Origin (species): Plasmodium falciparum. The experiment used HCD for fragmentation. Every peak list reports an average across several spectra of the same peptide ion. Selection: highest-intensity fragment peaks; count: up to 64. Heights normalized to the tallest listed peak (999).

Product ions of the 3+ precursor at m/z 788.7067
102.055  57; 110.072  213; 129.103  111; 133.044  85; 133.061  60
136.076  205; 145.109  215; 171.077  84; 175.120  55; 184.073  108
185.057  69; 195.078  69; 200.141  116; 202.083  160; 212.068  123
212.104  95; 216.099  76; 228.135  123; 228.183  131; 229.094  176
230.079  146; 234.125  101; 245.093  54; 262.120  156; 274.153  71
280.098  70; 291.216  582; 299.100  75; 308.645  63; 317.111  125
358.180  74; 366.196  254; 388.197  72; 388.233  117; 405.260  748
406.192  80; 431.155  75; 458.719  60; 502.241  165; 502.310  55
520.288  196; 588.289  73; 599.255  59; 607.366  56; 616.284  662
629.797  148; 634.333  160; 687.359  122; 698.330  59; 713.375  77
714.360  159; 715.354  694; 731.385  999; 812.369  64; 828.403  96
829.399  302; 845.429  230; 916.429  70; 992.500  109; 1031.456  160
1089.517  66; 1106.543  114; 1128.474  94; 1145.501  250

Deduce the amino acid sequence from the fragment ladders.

Precursor (3+) at m/z 788.7067: neutral mass 2363.098 Da.

y series, read from the C-terminus, beginning at water plus a proton (19.018):
y1 291.216: +272.198 = K(+144.10)
y2 405.260: +114.044 = N
y3 520.288: +115.028 = D
y4 634.333: +114.045 = N
y5 731.385: +97.052 = P
y6 845.429: +114.044 = N
y7 992.500: +147.071 = F
y8 1106.543: +114.043 = N
From the last y ion up to MH+: 1257.56 = a gap that this step does not resolve

Reading the b ions from the N-terminus, with a proton (1.007) as the start:
b1 274.153: +273.146 = E with the terminal +144.10
b2 388.197: +114.044 = N
b3 502.241: +114.044 = N
b4 616.284: +114.043 = N
b5 715.354: +99.070 = V
b6 829.399: +114.045 = N
b7 916.429: +87.030 = S
b8 1031.456: +115.027 = D
b9 1145.501: +114.045 = N

From b 1145.501, y 1106.543 and the neutral mass: 113.07 = L/I

The matched peptide is (itraq4)-ENNNVNSDNINFNPNDNK(itraq4), calculated mass 2363.098 Da. These steps cannot tell L from I.

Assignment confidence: 0.99
Fragment annotation: 102.055 immonium E, 145.109 whole tag, 184.073 int NS-H2O, 200.141 int NI-CO, 202.083 int NS, 212.104 int NP, 228.135 int NI, 229.094 int NN, 230.079 int DN, 234.125 int NF-CO, 262.120 int NF, 274.153 b1, 291.216 y1, 299.100 int NSD-H2O, 317.111 int NSD, 366.196 y5²⁺, 388.197 b2, 388.233 y2-NH3, 405.260 y2, 431.155 int NSDN, 502.241 b3, 520.288 y3, 588.289 a4, 599.255 b4-NH3, 616.284 b4, 634.333 y4, 687.359 a5, 698.330 b5-NH3, 713.375 y5-H2O, 714.360 y5-NH3, 715.354 b5, 731.385 y5, 812.369 b6-NH3, 828.403 y6-NH3, 829.399 b6, 845.429 y6, 916.429 b7, 992.500 y7, 1031.456 b8, 1089.517 y8-NH3, 1106.543 y8, 1128.474 b9-NH3, 1145.501 b9